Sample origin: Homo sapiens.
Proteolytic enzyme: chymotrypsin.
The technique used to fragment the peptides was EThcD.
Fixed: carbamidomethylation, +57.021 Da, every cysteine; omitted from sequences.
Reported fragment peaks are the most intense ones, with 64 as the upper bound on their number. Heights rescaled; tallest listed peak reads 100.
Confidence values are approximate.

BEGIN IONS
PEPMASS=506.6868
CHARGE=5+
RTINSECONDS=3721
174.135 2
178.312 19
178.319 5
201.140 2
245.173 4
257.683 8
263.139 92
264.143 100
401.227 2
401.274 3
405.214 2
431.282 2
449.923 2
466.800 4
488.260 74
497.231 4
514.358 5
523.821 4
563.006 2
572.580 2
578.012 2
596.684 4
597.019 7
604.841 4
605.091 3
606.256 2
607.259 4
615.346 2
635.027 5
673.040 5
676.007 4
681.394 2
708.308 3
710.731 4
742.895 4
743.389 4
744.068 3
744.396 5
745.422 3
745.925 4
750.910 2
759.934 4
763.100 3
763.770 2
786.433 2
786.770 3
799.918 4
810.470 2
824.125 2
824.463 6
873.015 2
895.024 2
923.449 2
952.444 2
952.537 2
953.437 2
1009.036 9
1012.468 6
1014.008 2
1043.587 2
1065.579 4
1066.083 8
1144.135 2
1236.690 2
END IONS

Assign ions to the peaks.
- 750.910: y13++
- 401.227: z3 +REL
- 743.389: z6 +DNL
- 742.895: z13++
- 799.918: z14++ +N
- 786.433: z21+++
- 174.135: c1 +R
- 245.173: c2 +A
- 401.274: c3 +R
- 201.140: c3++
- 514.358: c4 +L
- 257.683: c4++
- 431.282: c7++ +LPH
- 466.800: c8++ +A
- 523.821: c9++ +N
- 681.394: c12++ +EVS
- 745.422: c13++ +Q
- 596.684: c16+++ +KIG
- 635.027: c17+++ +D
- 673.040: c18+++ +N
- 710.731: c19+++ +L
- 597.019: c16+++ iso1
- 745.925: c13++ iso1
- 786.770: z21+++ iso1

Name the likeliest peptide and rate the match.
1. RARLLPHANEVSQKIGDNLREL, near certain, 99%

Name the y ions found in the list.
y13.

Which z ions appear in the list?
z3, z6, z13, z14 and z21.

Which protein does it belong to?
Apolipoprotein A-IV (APOA4, P06727), residues 110 to 131.

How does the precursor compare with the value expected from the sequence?
The theoretical value, m/z 506.6860, yields a relative error of +1.6 ppm.